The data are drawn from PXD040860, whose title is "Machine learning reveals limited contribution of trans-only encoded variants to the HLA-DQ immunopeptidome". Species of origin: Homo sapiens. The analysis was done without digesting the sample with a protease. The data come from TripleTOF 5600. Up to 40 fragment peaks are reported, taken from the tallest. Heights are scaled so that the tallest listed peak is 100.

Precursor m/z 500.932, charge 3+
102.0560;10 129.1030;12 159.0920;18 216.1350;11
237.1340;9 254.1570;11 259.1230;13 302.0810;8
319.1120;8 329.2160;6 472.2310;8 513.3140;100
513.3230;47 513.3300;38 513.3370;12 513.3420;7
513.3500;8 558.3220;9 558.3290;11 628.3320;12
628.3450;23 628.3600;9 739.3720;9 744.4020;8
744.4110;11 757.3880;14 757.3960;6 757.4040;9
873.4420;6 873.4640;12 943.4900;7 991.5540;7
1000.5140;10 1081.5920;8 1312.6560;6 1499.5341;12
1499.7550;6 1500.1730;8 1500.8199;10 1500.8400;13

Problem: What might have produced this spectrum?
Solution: SKITQWEDPRLQ
ID confidence: very strong

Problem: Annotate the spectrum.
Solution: y_4 513.31; y_5 628.35; immonium W 159.09; y_6 757.39; b_2 216.14; immonium E 102.06; b_5 558.32; y_6-H2O 739.37; b_6 744.40; y_7^2 472.23; b_3 329.22; b_7 873.44

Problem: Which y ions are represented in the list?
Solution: y4, y5, y6 and y7.